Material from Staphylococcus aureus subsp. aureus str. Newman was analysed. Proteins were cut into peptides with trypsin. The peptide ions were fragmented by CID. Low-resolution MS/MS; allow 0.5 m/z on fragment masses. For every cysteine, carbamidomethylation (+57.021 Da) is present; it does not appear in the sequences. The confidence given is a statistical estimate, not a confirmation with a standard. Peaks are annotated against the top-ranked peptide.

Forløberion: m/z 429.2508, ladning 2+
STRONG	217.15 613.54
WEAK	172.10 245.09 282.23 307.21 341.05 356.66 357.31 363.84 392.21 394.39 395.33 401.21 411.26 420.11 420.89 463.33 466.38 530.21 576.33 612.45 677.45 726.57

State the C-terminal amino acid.
R, that is, arginine.

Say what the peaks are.
282.23 (y2 +PR[Label:13C(6)15N(4)]); 395.33 (y3 +I); 466.38 (y4 +A); 613.54 (y5 +F); 307.21 (y5++); 726.57 (y6 +I); 245.09 (b2 +MI); 392.21 (b3 +F); 463.33 (b4 +A); 576.33 (b5 +I); 217.15 (a2)

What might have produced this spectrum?
- MIFAIPR[Label:13C(6)15N(4)] (very high, 99%)

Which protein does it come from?
Aerobic glycerol-3-phosphate dehydrogenase (glpD, Q99UH2), residues 280 to 286.